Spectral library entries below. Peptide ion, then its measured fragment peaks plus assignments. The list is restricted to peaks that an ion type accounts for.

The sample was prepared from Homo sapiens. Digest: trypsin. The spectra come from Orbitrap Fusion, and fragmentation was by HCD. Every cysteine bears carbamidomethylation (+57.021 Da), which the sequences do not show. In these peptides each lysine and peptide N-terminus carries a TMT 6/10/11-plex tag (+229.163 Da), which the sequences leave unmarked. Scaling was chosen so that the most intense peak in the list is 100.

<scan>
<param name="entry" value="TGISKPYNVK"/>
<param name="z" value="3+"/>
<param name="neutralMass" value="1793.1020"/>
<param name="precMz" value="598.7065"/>
<ms2>
  <ion MZ="230.170" y="100" ion="tag ion"/>
  <ion MZ="849.501" y="50" ion="y5+"/>
  <ion MZ="376.274" y="28" ion="y1+"/>
  <ion MZ="473.313" y="28" ion="b5++"/>
  <ion MZ="589.379" y="22" ion="y3+"/>
  <ion MZ="660.394" y="15" ion="b8++"/>
  <ion MZ="501.322" y="13" ion="b3+"/>
  <ion MZ="732.451" y="13" ion="y9++"/>
  <ion MZ="588.356" y="12" ion="b4+"/>
  <ion MZ="475.340" y="11" ion="y2+"/>
  <ion MZ="331.218" y="10" ion="b1+"/>
  <ion MZ="647.400" y="9" ion="y7++"/>
  <ion MZ="388.239" y="9" ion="b2+"/>
  <ion MZ="303.223" y="8" ion="a1+"/>
  <ion MZ="593.035" y="8" ion="precursor-NH3+++"/>
  <ion MZ="752.444" y="7" ion="y4+"/>
  <ion MZ="603.878" y="7" ion="y6++"/>
  <ion MZ="709.924" y="5" ion="b9++"/>
  <ion MZ="945.615" y="4" ion="b5+"/>
</ms2>
</scan>
Conf.: 99%

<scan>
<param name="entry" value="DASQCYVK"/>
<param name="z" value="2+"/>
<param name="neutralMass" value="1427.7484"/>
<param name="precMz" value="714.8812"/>
<ms2>
  <ion MZ="230.170" y="100" ion="tag ion"/>
  <ion MZ="376.275" y="63" ion="y1+"/>
  <ion MZ="345.196" y="41" ion="b1+"/>
  <ion MZ="791.353" y="30" ion="b5+"/>
  <ion MZ="954.417" y="29" ion="b6+"/>
  <ion MZ="631.323" y="21" ion="b4+"/>
  <ion MZ="1053.486" y="21" ion="b7+"/>
  <ion MZ="798.438" y="20" ion="y4+"/>
  <ion MZ="416.233" y="20" ion="b2+"/>
  <ion MZ="475.346" y="19" ion="y2+"/>
  <ion MZ="503.265" y="18" ion="b3+"/>
  <ion MZ="638.405" y="16" ion="y3+"/>
  <ion MZ="1084.563" y="15" ion="y7+"/>
  <ion MZ="763.360" y="15" ion="a5+"/>
  <ion MZ="388.238" y="14" ion="a2+"/>
  <ion MZ="1013.528" y="12" ion="y6+"/>
  <ion MZ="603.329" y="10" ion="a4+"/>
  <ion MZ="706.372" y="10" ion="precursor-NH3++"/>
  <ion MZ="136.075" y="7" ion="imm Y"/>
  <ion MZ="1025.491" y="7" ion="a7+"/>
  <ion MZ="475.269" y="5" ion="a3+"/>
  <ion MZ="613.313" y="5" ion="b4-H2O+"/>
  <ion MZ="909.462" y="4" ion="y5-NH3+"/>
  <ion MZ="705.880" y="4" ion="precursor-H2O++"/>
  <ion MZ="133.043" y="3" ion="imm C(cam)"/>
  <ion MZ="485.257" y="3" ion="b3-H2O+"/>
</ms2>
</scan>
Conf.: 99%

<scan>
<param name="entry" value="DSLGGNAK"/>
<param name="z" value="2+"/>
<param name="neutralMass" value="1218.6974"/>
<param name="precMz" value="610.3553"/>
<ms2>
  <ion MZ="230.170" y="100" ion="tag ion"/>
  <ion MZ="345.196" y="39" ion="b1+"/>
  <ion MZ="376.274" y="32" ion="y1+"/>
  <ion MZ="675.399" y="32" ion="y5+"/>
  <ion MZ="875.512" y="27" ion="y7+"/>
  <ion MZ="432.228" y="27" ion="b2+"/>
  <ion MZ="773.404" y="23" ion="b6+"/>
  <ion MZ="545.312" y="16" ion="b3+"/>
  <ion MZ="602.339" y="16" ion="b4+"/>
  <ion MZ="601.839" y="12" ion="precursor-NH3++"/>
  <ion MZ="517.317" y="12" ion="a3+"/>
  <ion MZ="447.313" y="11" ion="y2+"/>
  <ion MZ="618.375" y="9" ion="y4+"/>
  <ion MZ="404.233" y="9" ion="a2+"/>
  <ion MZ="659.354" y="9" ion="b5+"/>
  <ion MZ="788.479" y="9" ion="y6+"/>
  <ion MZ="844.430" y="9" ion="b7+"/>
  <ion MZ="745.405" y="7" ion="a6+"/>
  <ion MZ="561.358" y="5" ion="y3+"/>
</ms2>
</scan>
Conf.: 99%

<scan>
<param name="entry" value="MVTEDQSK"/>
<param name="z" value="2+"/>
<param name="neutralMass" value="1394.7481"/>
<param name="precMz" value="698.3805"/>
<ms2>
  <ion MZ="230.169" y="100" ion="tag ion"/>
  <ion MZ="361.209" y="43" ion="b1+"/>
  <ion MZ="805.396" y="30" ion="b5+"/>
  <ion MZ="591.366" y="30" ion="y3+"/>
  <ion MZ="333.216" y="21" ion="a1+"/>
  <ion MZ="460.278" y="18" ion="b2+"/>
  <ion MZ="1035.545" y="17" ion="y7+"/>
  <ion MZ="936.484" y="16" ion="y6+"/>
  <ion MZ="463.307" y="16" ion="y2+"/>
  <ion MZ="706.386" y="14" ion="y4+"/>
  <ion MZ="690.365" y="11" ion="b4+"/>
  <ion MZ="835.437" y="11" ion="y5+"/>
  <ion MZ="376.275" y="10" ion="y1+"/>
  <ion MZ="561.323" y="10" ion="b3+"/>
  <ion MZ="933.449" y="9" ion="b6+"/>
  <ion MZ="689.361" y="9" ion="y4-NH3+"/>
  <ion MZ="432.285" y="8" ion="a2+"/>
  <ion MZ="574.342" y="8" ion="y3-NH3+"/>
  <ion MZ="1020.483" y="5" ion="b7+"/>
</ms2>
</scan>
Conf.: 99%